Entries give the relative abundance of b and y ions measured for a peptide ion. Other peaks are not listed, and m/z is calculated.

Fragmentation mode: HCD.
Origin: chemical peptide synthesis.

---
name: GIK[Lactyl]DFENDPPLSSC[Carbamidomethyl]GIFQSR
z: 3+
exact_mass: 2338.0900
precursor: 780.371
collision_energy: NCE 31
mz_array: [171.113, 175.119, 262.151, 371.229, 381.687, 390.210, 486.256, 537.278, 544.748, 593.275, 633.324, 650.362, 674.838, 707.383, 762.367, 853.894, 876.410, 991.437, 1088.490, 1298.626, 1348.668, 1385.658, 1472.690, 1689.742]
intensity_array: [39.40, 100.00, 35.06, 39.21, 1.60, 8.94, 8.89, 63.82, 23.66, 13.49, 15.62, 16.15, 3.09, 25.29, 42.38, 2.95, 17.91, 25.63, 9.09, 1.38, 8.29, 0.80, 1.10, 1.05]
assignment: ["b(2)", "y(1)", "y(2)", "b(3)", "b(6) 2+", "y(3)", "b(4)", "y(4)", "b(9) 2+", "b(10) 2+", "b(5)", "y(5)", "y(12) 2+", "y(6)", "b(6)", "y(15) 2+", "b(7)", "b(8)", "b(9)", "b(11)", "y(12)", "b(12)", "b(13)", "b(15)"]

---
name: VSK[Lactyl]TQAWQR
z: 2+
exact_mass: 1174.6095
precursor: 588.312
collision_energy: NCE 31
mz_array: [175.119, 187.108, 303.178, 344.680, 387.224, 395.204, 489.257, 495.262, 538.778, 560.294, 616.330, 687.367, 688.353, 789.400, 873.446, 989.516, 1076.548]
intensity_array: [67.63, 24.12, 23.43, 0.83, 7.51, 2.96, 29.66, 13.11, 8.20, 37.52, 3.89, 3.56, 46.92, 100.00, 0.82, 26.46, 25.20]
assignment: ["y(1)", "b(2)", "y(2)", "y(5) 2+", "b(3)", "y(6) 2+", "y(3)", "y(7) 2+", "y(8) 2+", "y(4)", "b(5)", "b(6)", "y(5)", "y(6)", "b(7)", "y(7)", "y(8)"]

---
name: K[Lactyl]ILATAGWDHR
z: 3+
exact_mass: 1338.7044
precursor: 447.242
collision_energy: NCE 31
mz_array: [156.593, 175.119, 214.106, 300.192, 307.146, 312.178, 314.207, 335.656, 364.221, 371.175, 421.699, 427.205, 427.292, 457.217, 498.329, 513.759, 570.301, 583.304, 599.376, 613.284, 670.306, 727.435, 741.343, 842.390, 913.427, 1026.512]
intensity_array: [8.07, 40.94, 5.46, 5.47, 18.26, 100.00, 30.54, 30.05, 0.70, 16.08, 22.29, 22.97, 6.90, 26.98, 7.50, 16.88, 0.49, 0.32, 5.61, 9.99, 59.13, 1.16, 30.83, 14.99, 17.44, 2.42]
assignment: ["y(2) 2+", "y(1)", "y(3) 2+", "b(5) 2+", "y(4) 2+", "y(2)", "b(2)", "y(5) 2+", "b(7) 2+", "y(6) 2+", "y(7) 2+", "y(3)", "b(3)", "y(8) 2+", "b(4)", "y(9) 2+", "y(10) 2+", "b(10) 2+", "b(5)", "y(4)", "y(5)", "b(7)", "y(6)", "y(7)", "y(8)", "y(9)"]

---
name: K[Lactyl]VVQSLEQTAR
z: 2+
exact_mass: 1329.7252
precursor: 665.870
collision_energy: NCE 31
mz_array: [175.119, 246.156, 300.192, 347.204, 399.260, 466.743, 475.262, 516.278, 527.319, 604.305, 614.351, 717.389, 727.435, 804.421, 932.480, 984.536, 1031.548, 1085.584, 1130.616, 1156.621]
intensity_array: [11.11, 3.65, 72.22, 7.42, 27.73, 0.65, 12.70, 0.90, 3.85, 16.61, 0.99, 13.90, 0.69, 58.30, 59.38, 0.10, 100.00, 0.07, 9.89, 0.22]
assignment: ["y(1)", "y(2)", "b(2)", "y(3)", "b(3)", "y(8) 2+", "y(4)", "y(9) 2+", "b(4)", "y(5)", "b(5)", "y(6)", "b(6)", "y(7)", "y(8)", "b(8)", "y(9)", "b(9)", "y(10)", "b(10)"]